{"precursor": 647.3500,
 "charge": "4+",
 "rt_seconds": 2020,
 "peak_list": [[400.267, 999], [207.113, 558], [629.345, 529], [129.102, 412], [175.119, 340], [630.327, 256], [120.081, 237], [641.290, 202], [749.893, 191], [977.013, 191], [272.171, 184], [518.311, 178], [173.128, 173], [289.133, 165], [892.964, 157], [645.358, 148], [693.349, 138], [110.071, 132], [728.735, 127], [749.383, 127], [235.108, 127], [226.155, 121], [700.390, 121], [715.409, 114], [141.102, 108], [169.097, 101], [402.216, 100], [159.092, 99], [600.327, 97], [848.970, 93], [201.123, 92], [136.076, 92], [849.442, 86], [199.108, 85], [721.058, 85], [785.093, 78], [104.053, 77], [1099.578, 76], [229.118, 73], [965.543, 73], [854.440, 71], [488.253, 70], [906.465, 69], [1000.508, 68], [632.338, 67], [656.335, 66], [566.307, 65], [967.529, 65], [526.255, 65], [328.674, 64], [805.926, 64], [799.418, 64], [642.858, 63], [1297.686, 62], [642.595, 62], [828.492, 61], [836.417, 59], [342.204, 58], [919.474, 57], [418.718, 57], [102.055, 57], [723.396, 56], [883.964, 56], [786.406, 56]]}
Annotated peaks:
m/z 400.27: y3 +PRK
m/z 715.41: y6 +TVD
m/z 828.49: y7 +L
m/z 965.54: y8 +H
m/z 600.33: y10^2 +SF
m/z 700.39: y12^2 +TV
m/z 848.97: y15^2 +PTV
m/z 566.31: y15^3
m/z 728.74: y19^3
m/z 235.11: b2 +SF
m/z 129.10: y1-H2O
m/z 207.11: a2
m/z 642.86: precursor-H2O^4
m/z 488.25: internal-PKFD
m/z 656.34: internal-PAPKFD
m/z 110.07: imm(H)
m/z 120.08: imm(F)
Potential peptides:
1. SFPAPKFDPTVTVSFHLTVDPRK | 0.90
Mods: none | Elemental formula: C121H184N30O33 | Error: +2.6 ppm | Share of listed intensity explained: 39% | From protein: Large ribosomal subunit protein uL1 (rplA, B2UQY5) | Taxon: Akkermansia muciniphila | Order taken from the database: S1-F2, P3-A4, P5-D8, P9-V11, T12-V13, S14-F15, T18-D20, P21-K23

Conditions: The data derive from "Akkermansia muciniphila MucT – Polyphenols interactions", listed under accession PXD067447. This sample is of Akkermansia muciniphila ATCC BAA-835 origin. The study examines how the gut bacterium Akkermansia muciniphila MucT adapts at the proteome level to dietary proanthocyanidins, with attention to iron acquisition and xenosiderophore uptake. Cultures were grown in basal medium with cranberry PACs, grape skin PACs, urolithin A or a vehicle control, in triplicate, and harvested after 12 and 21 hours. Sample conditions: strain: MucT (ATCC BAA-835); material: cells; medium: basal medium; treatment: vehicle control; time: 12 h. The protein sample was treated with trypsin for digestion. Spectra were recorded on Orbitrap Exploris 480 using HCD fragmentation.